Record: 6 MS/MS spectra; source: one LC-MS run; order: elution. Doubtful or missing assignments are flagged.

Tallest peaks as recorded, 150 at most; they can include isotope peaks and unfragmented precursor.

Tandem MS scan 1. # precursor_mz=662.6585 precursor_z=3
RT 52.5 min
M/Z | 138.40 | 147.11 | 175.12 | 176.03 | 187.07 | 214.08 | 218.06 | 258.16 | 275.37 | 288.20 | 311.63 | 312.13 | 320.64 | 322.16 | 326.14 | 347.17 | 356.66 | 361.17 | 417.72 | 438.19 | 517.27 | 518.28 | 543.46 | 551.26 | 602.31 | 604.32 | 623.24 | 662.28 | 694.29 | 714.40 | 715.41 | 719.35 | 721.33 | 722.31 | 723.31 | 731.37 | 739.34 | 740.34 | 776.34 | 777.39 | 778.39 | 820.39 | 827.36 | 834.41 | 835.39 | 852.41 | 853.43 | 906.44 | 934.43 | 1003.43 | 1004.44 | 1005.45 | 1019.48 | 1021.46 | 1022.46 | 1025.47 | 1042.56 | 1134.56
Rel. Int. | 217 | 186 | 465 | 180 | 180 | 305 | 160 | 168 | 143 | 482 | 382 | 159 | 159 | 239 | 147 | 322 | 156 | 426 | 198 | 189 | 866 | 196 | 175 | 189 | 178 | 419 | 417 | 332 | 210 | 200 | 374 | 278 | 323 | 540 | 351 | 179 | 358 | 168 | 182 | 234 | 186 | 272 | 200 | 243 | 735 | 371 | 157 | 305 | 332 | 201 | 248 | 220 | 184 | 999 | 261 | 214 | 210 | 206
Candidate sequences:
1. QTTDHGVLISNTDNW(ox)LR	75%
Peak annotations: 175.12 -> y_1, 288.20 -> y_2, 311.63 -> b_6-H2O 2+, 312.13 -> b_6-H2O 2+ isotope, 320.64 -> b_6 2+, 361.17 -> b_7-H2O 2+, 417.72 -> b_8-H2O 2+, 604.32 -> y_4, 623.24 -> b_6-NH3, 719.35 -> y_5, 721.33 -> b_7-H2O, 722.31 -> b_7-NH3, 723.31 -> b_7-NH3 isotope, 739.34 -> b_7, 740.34 -> b_14-NH3 2+, 820.39 -> y_6, 834.41 -> b_8-H2O, 835.39 -> b_8-NH3, 852.41 -> b_8, 906.44 -> b_16 2+, 934.43 -> y_7, 1004.44 -> y_8-NH3, 1005.45 -> y_8-NH3 isotope, 1021.46 -> y_8, 1022.46 -> y_8 isotope, 1134.56 -> y_9

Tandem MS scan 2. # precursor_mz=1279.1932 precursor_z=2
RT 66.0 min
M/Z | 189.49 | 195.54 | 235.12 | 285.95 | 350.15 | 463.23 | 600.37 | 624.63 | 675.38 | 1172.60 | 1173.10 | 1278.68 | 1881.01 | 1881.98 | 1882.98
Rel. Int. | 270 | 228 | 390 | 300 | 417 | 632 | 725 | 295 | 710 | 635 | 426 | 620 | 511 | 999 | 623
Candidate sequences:
1. VLPHDIPGTNNDIIDVLEPEVKK picked at isotope +2	50%
2. VLPHDIPGTNN(deam)DIIDVLEPEVKK picked at isotope +1	5%
3. VLPHDIPGTN(deam)NDIIDVLEPEVKK picked at isotope +1	5%
Deamidation and a 13C precursor both add about 1 Da.
Peak annotations (first sequence): 350.15 -> PHD internal, 600.37 -> y_5, 675.38 -> b_6, 1881.01 -> y_17

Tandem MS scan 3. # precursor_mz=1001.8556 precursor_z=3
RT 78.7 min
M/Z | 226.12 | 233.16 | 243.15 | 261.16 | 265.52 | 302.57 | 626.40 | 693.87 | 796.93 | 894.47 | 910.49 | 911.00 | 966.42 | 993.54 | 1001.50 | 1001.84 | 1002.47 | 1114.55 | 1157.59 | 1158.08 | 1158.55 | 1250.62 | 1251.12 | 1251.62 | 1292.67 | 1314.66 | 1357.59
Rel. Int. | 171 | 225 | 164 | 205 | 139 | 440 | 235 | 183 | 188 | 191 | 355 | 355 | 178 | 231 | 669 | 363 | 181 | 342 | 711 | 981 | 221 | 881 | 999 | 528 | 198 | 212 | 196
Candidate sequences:
1. LFNKWSYEDVEIRDISLTDYVQIR picked at isotope +1	85%
Modified residues: none
Calculated mass: 3001.5185 Da
Share of listed intensity explained: 60%
Protein: Small ribosomal subunit protein uS7 domain-containing protein (ASPBRDRAFT_72734, A0A1L9URN2)
Peak annotations: 233.16 -> a_2, 243.15 -> b_2-H2O, 261.16 -> b_2, 894.47 -> y_7, 910.49 -> y_15 2+, 911.00 -> y_15 2+ isotope, 1157.59 -> y_19 2+, 1158.08 -> y_19 2+ isotope, 1250.62 -> y_20 2+, 1251.12 -> y_20 2+ isotope, 1251.62 -> y_20 2+ 2nd isotope, 1314.66 -> y_21 2+

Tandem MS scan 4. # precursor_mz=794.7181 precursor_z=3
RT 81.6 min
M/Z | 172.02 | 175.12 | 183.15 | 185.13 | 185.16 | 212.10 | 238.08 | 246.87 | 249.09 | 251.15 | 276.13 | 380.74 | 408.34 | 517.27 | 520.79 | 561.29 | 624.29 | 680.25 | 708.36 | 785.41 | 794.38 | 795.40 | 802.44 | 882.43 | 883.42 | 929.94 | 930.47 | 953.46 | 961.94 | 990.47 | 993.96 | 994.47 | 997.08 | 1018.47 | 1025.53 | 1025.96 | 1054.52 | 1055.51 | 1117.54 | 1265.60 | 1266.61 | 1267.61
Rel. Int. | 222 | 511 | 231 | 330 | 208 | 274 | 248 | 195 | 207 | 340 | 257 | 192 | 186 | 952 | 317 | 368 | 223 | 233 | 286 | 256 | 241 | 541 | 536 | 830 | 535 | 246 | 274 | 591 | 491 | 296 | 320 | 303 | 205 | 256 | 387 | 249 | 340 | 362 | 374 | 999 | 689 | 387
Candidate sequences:
1. LAFQEFM(ox)IVPNTASSFSEGLR with a sodium ion in place of a proton (+21.982 Da); the site is not settled	90%
Protein: Enolase (ASPBRDRAFT_129036, A0A1L9UGE4)
Peak annotations: 175.12 -> y_1, 185.13 -> b_2, 212.10 -> PN internal, 276.13 -> FQ internal, 561.29 -> y_5, 624.29 -> y_12-H2O 2+, 708.36 -> y_6, 882.43 -> y_8, 883.42 -> y_8 isotope, 929.94 -> y_17-CH4SO 2+, 953.46 -> y_9, 961.94 -> y_17 2+, 990.47 -> a_8, 1018.47 -> b_8, 1025.96 -> y_18 2+, 1054.52 -> y_10, 1117.54 -> b_9, 1265.60 -> y_12, 1266.61 -> y_12 isotope, 1267.61 -> y_12 2nd isotope

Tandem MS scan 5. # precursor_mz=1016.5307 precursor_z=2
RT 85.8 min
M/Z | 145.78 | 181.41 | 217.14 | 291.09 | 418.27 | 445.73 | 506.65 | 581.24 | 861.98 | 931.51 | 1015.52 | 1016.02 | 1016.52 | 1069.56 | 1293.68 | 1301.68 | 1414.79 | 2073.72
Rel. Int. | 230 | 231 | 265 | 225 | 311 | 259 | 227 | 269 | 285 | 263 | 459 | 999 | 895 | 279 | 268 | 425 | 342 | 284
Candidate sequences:
1. EAETWLEQLTQNAVSIAK picked at isotope +1	60%
Peak annotations: 418.27 -> y_4, 931.51 -> y_9, 1016.02 -> precursor 2+, 1016.52 -> precursor 2+ isotope, 1301.68 -> y_12, 1414.79 -> y_13

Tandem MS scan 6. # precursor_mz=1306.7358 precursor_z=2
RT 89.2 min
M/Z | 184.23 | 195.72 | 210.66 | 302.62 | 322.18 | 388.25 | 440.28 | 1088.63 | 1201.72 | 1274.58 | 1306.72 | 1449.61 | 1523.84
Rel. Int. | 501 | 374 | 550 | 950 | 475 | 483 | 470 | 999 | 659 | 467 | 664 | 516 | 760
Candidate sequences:
1. GQSVDPITKIEELLPVYVELLQK picked at isotope +1	60%
Peak annotations: 388.25 -> y_3, 440.28 -> PITK internal, 1088.63 -> y_9, 1201.72 -> y_10, 1523.84 -> b_14

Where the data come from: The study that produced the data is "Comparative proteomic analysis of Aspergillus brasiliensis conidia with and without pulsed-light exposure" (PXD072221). The sample analysed here came from Aspergillus brasiliensis CBS 101740. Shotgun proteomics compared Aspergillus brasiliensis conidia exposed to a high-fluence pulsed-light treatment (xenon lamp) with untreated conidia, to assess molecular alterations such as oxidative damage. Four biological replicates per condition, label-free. Sample details: strain: CBS 101740; material: conidia; treatment: untreated control; dose: 0 J/cm2. The peptides come from proteins digested with trypsin. Recorded on Q Exactive HF.